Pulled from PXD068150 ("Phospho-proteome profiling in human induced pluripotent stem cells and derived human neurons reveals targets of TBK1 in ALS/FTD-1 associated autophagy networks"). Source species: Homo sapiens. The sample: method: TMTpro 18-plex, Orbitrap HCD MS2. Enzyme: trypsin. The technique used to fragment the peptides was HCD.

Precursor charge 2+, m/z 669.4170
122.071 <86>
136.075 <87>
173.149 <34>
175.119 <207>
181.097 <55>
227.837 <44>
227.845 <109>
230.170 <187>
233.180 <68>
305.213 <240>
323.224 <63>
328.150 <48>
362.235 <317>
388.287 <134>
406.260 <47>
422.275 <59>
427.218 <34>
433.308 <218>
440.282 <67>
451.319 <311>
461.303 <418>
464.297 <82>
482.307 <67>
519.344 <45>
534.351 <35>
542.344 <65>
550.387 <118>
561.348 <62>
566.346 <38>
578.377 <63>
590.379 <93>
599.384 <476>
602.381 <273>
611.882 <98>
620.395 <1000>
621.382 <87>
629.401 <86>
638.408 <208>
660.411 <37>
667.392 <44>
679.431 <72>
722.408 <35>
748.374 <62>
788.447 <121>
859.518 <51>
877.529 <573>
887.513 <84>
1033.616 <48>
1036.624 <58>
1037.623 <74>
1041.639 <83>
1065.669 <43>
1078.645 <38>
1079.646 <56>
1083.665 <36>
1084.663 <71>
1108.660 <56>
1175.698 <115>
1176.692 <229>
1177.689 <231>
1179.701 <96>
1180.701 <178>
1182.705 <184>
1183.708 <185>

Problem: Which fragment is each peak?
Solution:
451.319: y_1+
550.387: y_2+
679.431: y_3+
877.529: y_5+
362.235: b_1+
461.303: b_2+
788.447: b_5+
887.513: b_6+
859.518: y_5-H2O+
433.308: a_2+
660.411: precursor-H2O++
328.150: PTE internal
427.218: VPTE internal
305.213: intact tag

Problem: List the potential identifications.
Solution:
* (tmtpro)-GVPTEVK(tmtpro) - 0.99

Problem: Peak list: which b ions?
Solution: b1, b2, b5 and b6.

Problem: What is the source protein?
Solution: HAUS augmin-like complex subunit 7 (HAUS7, Q99871), residues 89 to 95.